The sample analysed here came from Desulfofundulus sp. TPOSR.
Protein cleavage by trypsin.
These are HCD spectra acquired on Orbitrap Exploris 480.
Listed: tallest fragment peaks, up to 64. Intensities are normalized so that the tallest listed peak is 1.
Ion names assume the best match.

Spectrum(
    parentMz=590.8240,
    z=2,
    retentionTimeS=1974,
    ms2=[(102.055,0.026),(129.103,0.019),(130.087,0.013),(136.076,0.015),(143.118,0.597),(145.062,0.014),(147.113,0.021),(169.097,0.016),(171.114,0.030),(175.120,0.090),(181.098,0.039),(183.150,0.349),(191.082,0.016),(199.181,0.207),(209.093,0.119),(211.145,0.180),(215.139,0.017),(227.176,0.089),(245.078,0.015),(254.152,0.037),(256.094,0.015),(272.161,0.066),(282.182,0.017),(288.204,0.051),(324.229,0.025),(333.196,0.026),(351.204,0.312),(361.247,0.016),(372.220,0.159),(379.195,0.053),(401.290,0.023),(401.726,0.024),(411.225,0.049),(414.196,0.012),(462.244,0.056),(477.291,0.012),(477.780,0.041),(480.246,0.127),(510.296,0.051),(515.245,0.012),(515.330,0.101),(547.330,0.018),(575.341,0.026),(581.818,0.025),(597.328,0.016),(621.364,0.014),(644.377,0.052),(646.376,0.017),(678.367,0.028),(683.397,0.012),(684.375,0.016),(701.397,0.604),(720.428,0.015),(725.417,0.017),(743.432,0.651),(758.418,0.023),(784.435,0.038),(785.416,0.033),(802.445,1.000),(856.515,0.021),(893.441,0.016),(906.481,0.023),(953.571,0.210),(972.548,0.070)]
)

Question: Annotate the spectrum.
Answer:
y1 +R 175.12
y2 +L 288.20
y3 +L 401.29
y4 +N 515.33
y5 +E 644.38
y6 +G 701.40
y6(2+) 351.20
y7 +T 802.45
y7(2+) 401.73
y9 +GI 972.55
b2 +(-17.03)-QP 209.09
b4 +GI 379.20
b5 +T 480.25
b9 893.44
y6-NH3 684.38
y7-H2O 784.44
y7-NH3 785.42
b2-H2O 191.08
a2 181.10
precursor-H2O(2+) 581.82
GI-CO internal 143.12
GI internal 171.11
IT internal 215.14
GIT-H2O internal 254.15
GIT internal 272.16
Imm-E 102.06

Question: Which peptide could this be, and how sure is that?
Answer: (-17.03)-QPGITGENLLR - very strong
Probably mixed in: ILPIPAIEVSK, 2+, precursor 590.38. Ions: y1 147.11, b2 227.18, b3 324.23, y5 575.34, y6 646.38, y7 743.43, y8 856.52, y9 953.57